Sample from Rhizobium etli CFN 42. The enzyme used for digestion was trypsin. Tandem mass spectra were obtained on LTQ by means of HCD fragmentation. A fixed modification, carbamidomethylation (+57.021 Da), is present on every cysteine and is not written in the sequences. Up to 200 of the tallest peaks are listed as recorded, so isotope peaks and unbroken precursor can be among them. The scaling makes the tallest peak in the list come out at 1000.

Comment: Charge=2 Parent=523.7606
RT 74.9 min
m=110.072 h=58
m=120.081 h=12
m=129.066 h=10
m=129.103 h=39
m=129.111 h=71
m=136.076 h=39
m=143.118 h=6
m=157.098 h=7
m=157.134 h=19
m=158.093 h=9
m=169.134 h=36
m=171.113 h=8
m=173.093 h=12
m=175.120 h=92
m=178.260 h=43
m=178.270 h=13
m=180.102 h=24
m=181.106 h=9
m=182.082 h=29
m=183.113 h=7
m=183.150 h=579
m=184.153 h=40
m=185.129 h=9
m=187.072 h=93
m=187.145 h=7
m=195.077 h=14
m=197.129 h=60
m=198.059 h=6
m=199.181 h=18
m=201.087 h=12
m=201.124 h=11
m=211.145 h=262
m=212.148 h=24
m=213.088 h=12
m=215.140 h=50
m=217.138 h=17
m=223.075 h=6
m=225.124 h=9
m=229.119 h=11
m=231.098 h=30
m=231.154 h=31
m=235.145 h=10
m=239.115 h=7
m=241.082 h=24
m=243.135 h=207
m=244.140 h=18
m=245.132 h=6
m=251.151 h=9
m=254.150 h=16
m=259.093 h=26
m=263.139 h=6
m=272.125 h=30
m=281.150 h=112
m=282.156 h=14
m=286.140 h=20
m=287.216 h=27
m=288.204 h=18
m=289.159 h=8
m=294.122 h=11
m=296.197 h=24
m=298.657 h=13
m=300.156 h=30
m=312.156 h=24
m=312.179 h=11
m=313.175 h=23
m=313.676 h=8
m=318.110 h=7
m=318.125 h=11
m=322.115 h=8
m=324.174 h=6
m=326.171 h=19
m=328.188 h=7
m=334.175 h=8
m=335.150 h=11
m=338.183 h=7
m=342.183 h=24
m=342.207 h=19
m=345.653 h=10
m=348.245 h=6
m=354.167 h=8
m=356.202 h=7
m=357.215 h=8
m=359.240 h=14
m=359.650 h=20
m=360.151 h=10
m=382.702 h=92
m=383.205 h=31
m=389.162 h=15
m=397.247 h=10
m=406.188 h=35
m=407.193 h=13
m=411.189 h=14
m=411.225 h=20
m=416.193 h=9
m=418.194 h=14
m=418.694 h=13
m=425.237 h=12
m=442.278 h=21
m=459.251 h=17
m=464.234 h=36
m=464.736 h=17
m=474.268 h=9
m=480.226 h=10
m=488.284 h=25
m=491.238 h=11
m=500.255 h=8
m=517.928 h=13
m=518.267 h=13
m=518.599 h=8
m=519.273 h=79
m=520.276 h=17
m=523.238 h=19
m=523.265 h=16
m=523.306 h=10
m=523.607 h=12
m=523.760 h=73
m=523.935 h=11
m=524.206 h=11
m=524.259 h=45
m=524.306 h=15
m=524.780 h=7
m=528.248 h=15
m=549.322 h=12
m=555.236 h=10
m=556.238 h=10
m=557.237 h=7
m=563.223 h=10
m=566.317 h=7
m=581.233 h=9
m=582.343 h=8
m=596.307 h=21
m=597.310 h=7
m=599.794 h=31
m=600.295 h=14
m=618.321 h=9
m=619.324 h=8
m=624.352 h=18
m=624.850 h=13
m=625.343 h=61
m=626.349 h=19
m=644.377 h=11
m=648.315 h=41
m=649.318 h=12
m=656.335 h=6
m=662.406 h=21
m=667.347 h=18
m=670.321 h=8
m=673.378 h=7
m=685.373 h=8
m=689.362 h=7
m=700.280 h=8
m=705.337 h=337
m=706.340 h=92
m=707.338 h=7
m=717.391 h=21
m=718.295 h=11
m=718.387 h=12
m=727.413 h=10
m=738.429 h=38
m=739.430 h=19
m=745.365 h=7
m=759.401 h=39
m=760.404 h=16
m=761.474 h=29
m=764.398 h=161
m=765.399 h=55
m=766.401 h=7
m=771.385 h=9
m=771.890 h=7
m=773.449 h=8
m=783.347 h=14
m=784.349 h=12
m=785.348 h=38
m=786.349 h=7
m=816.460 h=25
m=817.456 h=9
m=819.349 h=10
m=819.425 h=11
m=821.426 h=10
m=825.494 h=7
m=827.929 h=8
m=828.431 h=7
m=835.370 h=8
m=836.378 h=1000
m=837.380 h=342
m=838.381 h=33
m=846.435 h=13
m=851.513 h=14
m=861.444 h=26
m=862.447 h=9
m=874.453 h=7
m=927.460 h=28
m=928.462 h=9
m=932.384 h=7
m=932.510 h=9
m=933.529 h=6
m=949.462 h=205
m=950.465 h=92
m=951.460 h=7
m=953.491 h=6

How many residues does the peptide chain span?
Length: 9 residues.

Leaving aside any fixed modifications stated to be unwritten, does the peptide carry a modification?
No, none.

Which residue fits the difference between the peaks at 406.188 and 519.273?
Gap 113.085: leucine or isoleucine (L/I), residue mass 113.084.

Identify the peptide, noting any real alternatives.
PIMGEIACR
Est. probability: 99%

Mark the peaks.
175.12: y1 | 335.15: y2 | 406.19: y3 | 519.27: y4 | 648.32: y5 | 705.34: y6 | 836.38: y7 | 949.46: y8 | 211.15: b2 | 342.18: b3 | 528.25: b5 | 158.09: y1-NH3 | 318.13: y2-NH3 | 389.16: y3-NH3 | 819.35: y7-NH3 | 324.17: b3-H2O | 183.15: a2 | 500.26: a5 | 523.76: p++ | 157.13: int IA-CO | 185.13: int IA | 187.07: int GE | 215.14: int EI-CO | 217.14: int IM-CO | 225.12: int EI-H2O | 243.14: int EI | 245.13: int IM | 300.16: int GEI | 318.11: int MGE | 184.15: a2 M+1 | 212.15: b2 M+1 | 244.14: int EI M+1 | 407.19: y3 M+1 | 520.28: y4 M+1 | 524.26: p++ M+1 | 649.32: y5 M+1 | 706.34: y6 M+1 | 707.34: y6 M+2 | 837.38: y7 M+1 | 838.38: y7 M+2 | 950.47: y8 M+1 | 951.46: y8 M+2

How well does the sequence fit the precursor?
The theoretical value, m/z 523.7597, yields a relative error of +1.7 ppm.

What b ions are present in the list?
b2, b3 and b5.

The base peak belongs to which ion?
Peak m/z 836.378 -> y7: the last 7 residues (MGEIACR), charge 1+.

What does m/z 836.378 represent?
The peak at m/z 836.378 is y7: the last 7 residues (MGEIACR), charge 1+.